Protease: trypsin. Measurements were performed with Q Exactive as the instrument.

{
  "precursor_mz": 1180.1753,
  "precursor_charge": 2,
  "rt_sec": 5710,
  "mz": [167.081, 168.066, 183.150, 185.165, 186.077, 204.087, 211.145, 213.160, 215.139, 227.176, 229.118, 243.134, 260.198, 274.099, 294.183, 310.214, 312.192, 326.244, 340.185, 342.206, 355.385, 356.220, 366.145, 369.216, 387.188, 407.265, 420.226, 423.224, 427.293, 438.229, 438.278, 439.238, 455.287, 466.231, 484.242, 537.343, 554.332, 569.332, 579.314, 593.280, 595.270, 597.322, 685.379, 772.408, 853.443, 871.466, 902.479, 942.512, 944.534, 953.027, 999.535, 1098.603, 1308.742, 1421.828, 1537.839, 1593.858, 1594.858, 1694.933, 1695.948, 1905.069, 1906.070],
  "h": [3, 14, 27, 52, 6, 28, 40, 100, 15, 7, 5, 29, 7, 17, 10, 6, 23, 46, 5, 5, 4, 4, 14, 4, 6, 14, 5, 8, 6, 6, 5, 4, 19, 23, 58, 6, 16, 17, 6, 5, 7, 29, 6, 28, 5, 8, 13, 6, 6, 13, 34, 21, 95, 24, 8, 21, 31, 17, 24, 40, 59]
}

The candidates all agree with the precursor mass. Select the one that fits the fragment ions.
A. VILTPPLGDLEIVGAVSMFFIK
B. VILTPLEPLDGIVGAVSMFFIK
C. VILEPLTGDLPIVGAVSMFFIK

The answer is C.

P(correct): 99%
Peak assignments: internal-PL-CO at 183.15, a2 at 185.17, internal-PL at 211.15, b2 at 213.16, internal-LT at 215.14, internal-IL at 227.18, internal-DL at 229.12, internal-LE at 243.13, y2 at 260.20, internal-PLT-H2O at 294.18, internal-PIV at 310.21, internal-PLT at 312.19, b3 at 326.24, internal-LEP at 340.19, internal-ILE at 356.22, internal-PLTG at 369.22, internal-LTGD at 387.19, y3 at 407.27, a4 at 427.29, b4 at 455.29, internal-PLTGD at 484.24, internal-PIVGAV at 537.34, y4 at 554.33, internal-PLTGDL at 597.32, y5 at 685.38, y6 at 772.41, y7 at 871.47, y8 at 942.51, y18²⁺ at 953.03, y9 at 999.54, y10 at 1098.60, y12 at 1308.74, y13 at 1421.83, y15 at 1593.86, y15 13C at 1594.86, y16 at 1694.93, y16 13C at 1695.95, y18 at 1905.07, y18 13C at 1906.07